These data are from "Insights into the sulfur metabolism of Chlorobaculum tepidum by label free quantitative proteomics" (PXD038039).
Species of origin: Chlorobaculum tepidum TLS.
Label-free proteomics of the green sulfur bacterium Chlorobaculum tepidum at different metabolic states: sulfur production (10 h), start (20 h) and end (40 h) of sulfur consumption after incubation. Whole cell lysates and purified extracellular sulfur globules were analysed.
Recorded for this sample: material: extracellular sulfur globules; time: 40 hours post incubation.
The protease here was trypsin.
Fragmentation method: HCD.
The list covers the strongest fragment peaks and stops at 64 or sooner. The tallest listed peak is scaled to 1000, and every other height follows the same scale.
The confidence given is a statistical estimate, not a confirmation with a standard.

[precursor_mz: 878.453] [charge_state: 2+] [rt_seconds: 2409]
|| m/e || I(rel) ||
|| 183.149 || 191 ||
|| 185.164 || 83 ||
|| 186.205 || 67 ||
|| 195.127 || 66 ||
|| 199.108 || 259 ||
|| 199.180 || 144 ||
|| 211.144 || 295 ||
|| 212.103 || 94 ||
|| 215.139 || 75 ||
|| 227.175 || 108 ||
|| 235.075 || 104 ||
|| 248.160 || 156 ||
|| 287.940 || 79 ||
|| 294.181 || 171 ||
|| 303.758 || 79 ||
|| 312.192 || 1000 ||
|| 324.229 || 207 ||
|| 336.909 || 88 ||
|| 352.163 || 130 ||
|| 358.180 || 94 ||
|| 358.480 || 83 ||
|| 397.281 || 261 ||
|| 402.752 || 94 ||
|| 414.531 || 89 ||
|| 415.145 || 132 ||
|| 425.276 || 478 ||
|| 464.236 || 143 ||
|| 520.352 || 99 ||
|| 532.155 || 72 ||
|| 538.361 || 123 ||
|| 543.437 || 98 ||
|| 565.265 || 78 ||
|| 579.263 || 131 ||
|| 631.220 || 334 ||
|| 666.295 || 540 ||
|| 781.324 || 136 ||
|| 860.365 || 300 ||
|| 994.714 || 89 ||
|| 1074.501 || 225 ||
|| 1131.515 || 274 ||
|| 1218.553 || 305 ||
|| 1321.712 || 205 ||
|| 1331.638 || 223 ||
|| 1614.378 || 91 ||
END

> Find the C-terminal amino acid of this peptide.
The residue is lysine (K).

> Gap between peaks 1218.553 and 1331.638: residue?
The step is 113.085; leucine or isoleucine (L/I) has residue mass 113.084 and matches it.

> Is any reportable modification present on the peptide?
Modified: yes (deamidation on N11).

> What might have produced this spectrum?
* TPLIISGPVPN[Deamidated]SDTDTK (98%)

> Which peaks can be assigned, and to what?
248.160 = y2 +TK | 464.236 = y4 +TD | 579.263 = y5 +D | 666.295 = y6 +S | 781.324 = y7 +N[Deamidated] | 1074.501 = y10 +PVP | 1131.515 = y11 +G | 1218.553 = y12 +S | 1331.638 = y13 +I | 199.108 = b2 +TP | 312.192 = b3 +L | 425.276 = b4 +I | 538.361 = b5 +I | 860.365 = y8-H2O | 294.181 = b3-H2O | 520.352 = b5-H2O | 397.281 = a4 | 183.149 = internal-PL-CO | 199.180 = internal-LI-CO | 211.144 = internal-PL | 227.175 = internal-LI | 324.229 = internal-PLI | 415.145 = internal-PN[Deamidated]SD | 631.220 = internal-PN[Deamidated]SDTD